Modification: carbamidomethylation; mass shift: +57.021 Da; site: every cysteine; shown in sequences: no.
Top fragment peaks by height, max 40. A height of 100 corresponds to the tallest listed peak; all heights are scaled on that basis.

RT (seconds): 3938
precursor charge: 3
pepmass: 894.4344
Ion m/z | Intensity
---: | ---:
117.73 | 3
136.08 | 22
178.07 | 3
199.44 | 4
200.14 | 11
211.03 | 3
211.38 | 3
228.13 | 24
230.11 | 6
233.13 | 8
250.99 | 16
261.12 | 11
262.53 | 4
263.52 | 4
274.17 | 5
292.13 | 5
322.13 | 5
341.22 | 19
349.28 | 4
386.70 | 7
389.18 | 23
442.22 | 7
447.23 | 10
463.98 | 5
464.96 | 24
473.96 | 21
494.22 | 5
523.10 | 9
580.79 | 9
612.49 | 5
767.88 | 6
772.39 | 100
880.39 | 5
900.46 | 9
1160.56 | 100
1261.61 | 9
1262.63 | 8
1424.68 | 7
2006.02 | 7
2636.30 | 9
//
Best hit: NLLENSGWITQYTPYQPEVSQGR picked at isotope +1 (prob. 85%)
Mods: none | Calculated mass: 2679.2929 Da | Matched intensity: 73% | Bond coverage: 8 of 22 | Source protein: Glycine dehydrogenase (decarboxylating), mitochondrial (GLDC, P23378) | Residues: 150-172 | Taxon: Homo sapiens | Observed mass: 2680.281 Da (M+1 peak) | Residues the ladder does not order: N1-L2, E4-Q11, P14-Y15, P17-V19, S20-R23
Fragment assignments: 136.08 = imm(Y) | 200.14 = a2 | 228.13 = b2 | 230.11 = TQ internal | 233.13 = PY-CO internal | 261.12 = PY internal | 292.13 = QY internal | 341.22 = b3 | 386.70 = y7²⁺ | 389.18 = PYQ internal | 442.22 = y8-NH3²⁺ | 447.23 = y4 | 494.22 = TQYT internal | 580.79 = y10²⁺ | 767.88 = y13-H2O²⁺ | 772.39 = y7 | 900.46 = y8 | 1160.56 = y10 | 1261.61 = y11 | 1424.68 = y12

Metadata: The analysed material came from Homo sapiens. The protease used was trypsin. Precursors were fragmented using HCD.